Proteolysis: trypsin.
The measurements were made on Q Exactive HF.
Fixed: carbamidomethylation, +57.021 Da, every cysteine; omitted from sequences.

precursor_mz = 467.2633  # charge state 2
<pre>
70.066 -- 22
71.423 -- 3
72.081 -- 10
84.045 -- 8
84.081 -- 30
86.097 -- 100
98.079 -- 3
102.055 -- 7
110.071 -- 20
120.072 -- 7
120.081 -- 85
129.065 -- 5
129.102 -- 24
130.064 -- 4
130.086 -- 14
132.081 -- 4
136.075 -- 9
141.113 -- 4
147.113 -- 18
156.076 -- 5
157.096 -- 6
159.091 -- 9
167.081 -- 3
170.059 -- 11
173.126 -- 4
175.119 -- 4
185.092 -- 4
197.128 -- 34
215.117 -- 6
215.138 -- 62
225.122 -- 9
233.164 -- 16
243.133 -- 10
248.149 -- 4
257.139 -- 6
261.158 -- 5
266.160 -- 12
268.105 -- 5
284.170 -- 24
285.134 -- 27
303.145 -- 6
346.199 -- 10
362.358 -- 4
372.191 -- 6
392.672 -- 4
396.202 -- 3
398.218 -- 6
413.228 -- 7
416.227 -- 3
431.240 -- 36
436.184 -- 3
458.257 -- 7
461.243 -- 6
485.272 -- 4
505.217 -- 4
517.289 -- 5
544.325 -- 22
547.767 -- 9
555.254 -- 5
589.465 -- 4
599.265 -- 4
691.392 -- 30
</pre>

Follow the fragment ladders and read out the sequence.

Precursor at m/z 467.2633 and 2+, hence neutral mass 932.512 Da.

We read the y series from the C-terminus, starting from water plus a proton (19.018):
y1 147.113: +128.095 = K
y2 284.170: +137.057 = H
y3 431.240: +147.070 = F
y4 544.325: +113.085 = L/I
y5 691.392: +147.067 = F
Gap between the last y ion and the whole peptide (MH+): 242.13 = a gap that fits E + L/I, or K + N (order open)

Together the steps give <gap 242.13>FLFHK, with each open stretch written as its mass. Read L as L or I.

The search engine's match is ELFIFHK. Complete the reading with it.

242.13 Da is EL, whose residues add up to 242.127.
The peptide's calculated mass is 932.512 Da.

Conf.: high
Peak labels:
86.097 imm. L/I
120.081 imm. F
215.138 a2
431.240 y3
84.081 imm. K-17
691.392 y5
285.134 internal FH
284.170 y2
129.102 y1-18
544.325 y4
110.071 imm. H
147.113 y1
233.164 internal LF-28
130.086 y1-17
266.160 y2-18
346.199 y5^2
243.133 b2
225.122 b2-18
84.045 imm. E-18
458.257 p-18^2
413.228 y3-18
102.055 a1
398.218 internal IFH
257.139 internal FH-28
372.191 b3-18
261.158 internal LF
485.272 b4-18